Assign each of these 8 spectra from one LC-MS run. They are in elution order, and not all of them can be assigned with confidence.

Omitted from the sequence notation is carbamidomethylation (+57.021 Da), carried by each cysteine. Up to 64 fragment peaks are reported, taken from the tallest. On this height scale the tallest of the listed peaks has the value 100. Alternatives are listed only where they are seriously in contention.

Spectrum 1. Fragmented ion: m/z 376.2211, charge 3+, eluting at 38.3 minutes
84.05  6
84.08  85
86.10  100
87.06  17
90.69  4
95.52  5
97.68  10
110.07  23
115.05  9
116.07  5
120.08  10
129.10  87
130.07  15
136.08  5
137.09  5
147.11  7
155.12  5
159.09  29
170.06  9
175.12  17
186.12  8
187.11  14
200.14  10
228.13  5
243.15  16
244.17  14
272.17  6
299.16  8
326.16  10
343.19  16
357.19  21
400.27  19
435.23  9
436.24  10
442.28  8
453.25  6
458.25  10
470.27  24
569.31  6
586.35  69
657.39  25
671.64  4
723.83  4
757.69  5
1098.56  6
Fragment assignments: 147.11 = y1, 244.17 = y2, 400.27 = y3, 586.35 = y4, 657.39 = y5, 115.05 = b2, 243.15 = b3, 357.19 = b4, 470.27 = b5, 129.10 = y1-H2O, 569.31 = y4-NH3, 453.25 = b5-NH3, 87.06 = a2, 442.28 = a5, 186.12 = internal GK, 200.14 = internal NL-CO, 228.13 = internal NL, 343.19 = internal WR, 84.08 = imm(K-NH3), 86.10 = imm(L/I), 159.09 = imm(W)
Proposed peptide: GGKNLAWRPK, probability 99%
Precursor error: +0.7 ppm; Explained intensity: 74%

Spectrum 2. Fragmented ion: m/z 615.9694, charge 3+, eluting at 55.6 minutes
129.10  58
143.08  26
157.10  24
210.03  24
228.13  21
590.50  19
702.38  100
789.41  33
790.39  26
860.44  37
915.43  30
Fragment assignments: 702.38 = y8, 789.41 = y9, 860.44 = y10, 228.13 = b3, 129.10 = y1-H2O, 143.08 = internal AA, 157.10 = internal GV
Proposed peptide: AGVNSGSDGVAAASPAGSGVSK, probability 60%

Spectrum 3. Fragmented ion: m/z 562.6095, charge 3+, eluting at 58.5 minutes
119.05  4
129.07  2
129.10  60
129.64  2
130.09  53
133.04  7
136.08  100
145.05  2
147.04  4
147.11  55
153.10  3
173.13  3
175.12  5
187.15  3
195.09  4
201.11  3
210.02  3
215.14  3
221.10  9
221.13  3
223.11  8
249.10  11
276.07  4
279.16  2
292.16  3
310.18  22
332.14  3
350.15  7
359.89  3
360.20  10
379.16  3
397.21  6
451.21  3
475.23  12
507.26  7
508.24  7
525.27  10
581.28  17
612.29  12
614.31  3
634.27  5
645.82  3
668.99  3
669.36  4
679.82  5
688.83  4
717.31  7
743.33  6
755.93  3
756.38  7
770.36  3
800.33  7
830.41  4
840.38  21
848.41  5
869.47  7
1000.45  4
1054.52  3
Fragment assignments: 147.11 = y1, 310.18 = y2, 397.21 = y3, 525.27 = y4, 800.33 = y6, 1000.45 = y8, 581.28 = b9 2+, 688.83 = b11 2+, 770.36 = b12 2+, 129.10 = y1-H2O, 130.09 = y1-NH3, 292.16 = y2-H2O, 507.26 = y4-H2O, 508.24 = y4-NH3, 669.36 = b5-NH3, 756.38 = b6-NH3, 869.47 = b7-NH3, 679.82 = b11-H2O 2+, 276.07 = internal CD, 379.16 = internal QSY, 133.04 = imm(C(cam)), 136.08 = imm(Y)
Proposed peptide: IRRMESLCDQSYK, probability 99%
Precursor error: +2.5 ppm; Explained intensity: 68%

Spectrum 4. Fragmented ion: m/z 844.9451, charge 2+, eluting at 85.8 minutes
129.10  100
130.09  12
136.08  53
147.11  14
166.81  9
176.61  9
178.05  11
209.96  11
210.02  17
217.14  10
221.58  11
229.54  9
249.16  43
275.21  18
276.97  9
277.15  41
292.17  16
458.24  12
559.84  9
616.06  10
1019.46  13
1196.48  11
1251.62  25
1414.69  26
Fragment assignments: 147.11 = y1, 275.21 = y2, 277.15 = b2, 1251.62 = b10, 1414.69 = b11, 129.10 = y1-H2O, 130.09 = y1-NH3, 249.16 = a2, 292.17 = internal YK, 136.08 = imm(Y)
Proposed peptide: YLMINRFPSEYKK, probability 90%
Precursor error: +0.0 ppm; Explained intensity: 70%; Protein match: Uncharacterized protein (LtaPh_2409100, A0A640KI98)

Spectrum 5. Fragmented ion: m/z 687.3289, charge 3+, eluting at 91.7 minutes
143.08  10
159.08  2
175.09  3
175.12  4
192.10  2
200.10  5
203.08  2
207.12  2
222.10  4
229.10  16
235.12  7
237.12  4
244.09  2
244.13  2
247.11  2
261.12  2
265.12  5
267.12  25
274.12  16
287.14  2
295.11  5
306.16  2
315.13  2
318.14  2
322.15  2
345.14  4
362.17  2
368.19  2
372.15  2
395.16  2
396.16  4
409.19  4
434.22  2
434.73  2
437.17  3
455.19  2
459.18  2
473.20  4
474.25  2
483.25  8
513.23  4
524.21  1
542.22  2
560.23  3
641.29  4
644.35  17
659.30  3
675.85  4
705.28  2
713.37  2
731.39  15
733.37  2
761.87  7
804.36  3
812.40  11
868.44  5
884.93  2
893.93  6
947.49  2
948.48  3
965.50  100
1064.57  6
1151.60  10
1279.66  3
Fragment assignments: 175.12 = y1, 306.16 = y2, 434.22 = y3, 644.35 = y5, 731.39 = y6, 868.44 = y7, 434.73 = y7 2+, 965.50 = y8, 483.25 = y8 2+, 1064.57 = y9, 1151.60 = y10, 1279.66 = y11, 675.85 = y12 2+, 761.87 = y14 2+, 812.40 = y15 2+, 893.93 = y16 2+, 143.08 = b2, 274.12 = b3, 713.37 = y6-H2O, 947.49 = y8-H2O, 948.48 = y8-NH3, 474.25 = y8-H2O 2+, 884.93 = y16-H2O 2+, 159.08 = internal TG, 175.09 = internal AM-CO, 200.10 = internal AQ, 203.08 = internal AM, 207.12 = internal PH-CO, 235.12 = internal PH, 237.12 = internal YT-CO, 244.09 = internal GDA, 247.11 = internal YT-H2O, 265.12 = internal YT, 267.12 = internal MY-CO, 287.14 = internal AQS, 295.11 = internal MY, 315.13 = internal DAQ, 322.15 = internal PHS, 345.14 = internal TGDA, 372.15 = internal GDAQ, 396.16 = internal MYT
Proposed peptide: AAMYTGDAQSVPHSPLQMR, probability 99%
Precursor error: +1.6 ppm; Explained intensity: 82%; Protein match: Uncharacterized protein (LtaPh_1612200, A0A640KCQ4)

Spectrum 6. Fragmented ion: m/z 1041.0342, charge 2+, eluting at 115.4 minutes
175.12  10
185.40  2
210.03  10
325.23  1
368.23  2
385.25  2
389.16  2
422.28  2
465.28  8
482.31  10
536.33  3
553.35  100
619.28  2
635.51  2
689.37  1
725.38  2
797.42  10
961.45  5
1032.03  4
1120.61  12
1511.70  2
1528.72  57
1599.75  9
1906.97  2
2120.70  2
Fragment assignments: 175.12 = y1, 385.25 = y3, 482.31 = y4, 553.35 = y5, 725.38 = y7, 1120.61 = y11, 797.42 = y14 2+, 619.28 = b6, 961.45 = b8, 1528.72 = b14, 1599.75 = b15, 1906.97 = b18, 368.23 = y3-NH3, 465.28 = y4-NH3, 536.33 = y5-NH3, 1511.70 = b14-NH3, 1032.03 = p-H2O 2+
Proposed peptide: LTSADMWRPNALGDAPPLR, probability 90%
Precursor error: +0.7 ppm; Explained intensity: 92%; Protein match: Large ribosomal subunit protein mL46 N-terminal domain-containing protein (LtaPh_0600300, A0A640KA56)

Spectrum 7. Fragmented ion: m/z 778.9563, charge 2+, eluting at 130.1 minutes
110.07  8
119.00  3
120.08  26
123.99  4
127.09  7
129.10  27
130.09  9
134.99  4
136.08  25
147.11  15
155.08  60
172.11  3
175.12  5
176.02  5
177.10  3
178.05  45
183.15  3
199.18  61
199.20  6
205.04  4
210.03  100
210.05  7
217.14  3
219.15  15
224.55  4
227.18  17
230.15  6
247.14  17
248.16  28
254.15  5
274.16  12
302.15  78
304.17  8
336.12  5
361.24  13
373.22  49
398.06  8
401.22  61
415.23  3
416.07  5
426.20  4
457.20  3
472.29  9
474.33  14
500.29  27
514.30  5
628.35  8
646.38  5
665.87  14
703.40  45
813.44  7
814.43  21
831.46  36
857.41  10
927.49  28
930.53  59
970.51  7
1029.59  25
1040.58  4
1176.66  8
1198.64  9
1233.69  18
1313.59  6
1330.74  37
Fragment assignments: 147.11 = y1, 248.16 = y2, 361.24 = y3, 474.33 = y4, 646.38 = y6, 703.40 = y7, 831.46 = y8, 930.53 = y9, 1029.59 = y10, 1176.66 = y11, 1233.69 = y12, 1330.74 = y13, 665.87 = y13 2+, 227.18 = b2, 129.10 = y1-H2O, 130.09 = y1-NH3, 230.15 = y2-H2O, 813.44 = y8-H2O, 814.43 = y8-NH3, 199.18 = a2, 302.15 = internal PGF, 304.17 = internal GFV, 401.22 = internal PGFV, 500.29 = internal PGFVV, 120.08 = imm(F)
Proposed peptide: IIPGFVVQGGDILTK, probability 99%
Precursor error: +0.4 ppm; Explained intensity: 57%; Protein match: Peptidyl-prolyl cis-trans isomerase (LtaPh_2214200, A0A640KGD5)

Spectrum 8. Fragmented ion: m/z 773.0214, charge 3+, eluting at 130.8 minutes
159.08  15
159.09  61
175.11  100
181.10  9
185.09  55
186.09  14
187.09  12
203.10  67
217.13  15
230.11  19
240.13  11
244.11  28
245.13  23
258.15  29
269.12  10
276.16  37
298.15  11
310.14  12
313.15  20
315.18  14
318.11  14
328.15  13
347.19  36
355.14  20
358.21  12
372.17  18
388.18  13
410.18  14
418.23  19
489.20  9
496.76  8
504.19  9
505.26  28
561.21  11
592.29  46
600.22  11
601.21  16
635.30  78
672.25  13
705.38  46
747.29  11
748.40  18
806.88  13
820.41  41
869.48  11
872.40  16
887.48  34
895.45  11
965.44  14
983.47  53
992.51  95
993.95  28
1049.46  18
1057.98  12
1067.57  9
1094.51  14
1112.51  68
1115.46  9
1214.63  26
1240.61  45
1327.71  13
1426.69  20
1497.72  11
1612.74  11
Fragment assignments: 276.16 = y2, 347.19 = y3, 418.23 = y4, 505.26 = y5, 592.29 = y6, 705.38 = y7, 820.41 = y8, 983.47 = y9, 1112.51 = y10, 1240.61 = y11, 1426.69 = y12, 1497.72 = y13, 1612.74 = y14, 806.88 = y14 2+, 872.40 = y15 2+, 965.44 = y16 2+, 993.95 = y17 2+, 1057.98 = y18 2+, 203.10 = b2, 388.18 = b4, 258.15 = y2-H2O, 1094.51 = y10-H2O, 1049.46 = y18-NH3 2+, 185.09 = b2-H2O, 313.15 = b3-H2O, 175.11 = a2, 159.08 = internal SA, 186.09 = internal QG, 230.11 = internal TQ, 244.11 = internal GW, 315.18 = internal WK, 318.11 = internal MDA, 372.17 = internal QGW, 504.19 = internal WMDA, 159.09 = imm(W)
Proposed peptide: TTQGWMDAWKEYDLSSAAEK, probability 99%
Precursor error: +2.4 ppm; Explained intensity: 66%; Protein match: Uncharacterized protein (LtaPh_3633600, A0A640L0U1)
Likely also present: KTIVATGSEPTELPFLPFDEK (3+), giving 635.30 = y5, 887.48 = b9, 895.45 = y7, 992.51 = y8, 1214.63 = b12, 1327.71 = b13

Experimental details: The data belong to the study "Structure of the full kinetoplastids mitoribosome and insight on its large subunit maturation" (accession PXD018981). The study's record names Leishmania tarentolae and Trypanosoma cruzi cruzi. Cryo-EM study of mitoribosomes purified from the kinetoplastid parasites Leishmania tarentolae and Trypanosoma cruzi. Proteomics of the purified mitoribosome samples identifies their protein composition. The two species are analysed separately, without a treatment comparison. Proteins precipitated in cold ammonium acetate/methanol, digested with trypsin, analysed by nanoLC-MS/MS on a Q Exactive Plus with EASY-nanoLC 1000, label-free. Cleavage enzyme: trypsin.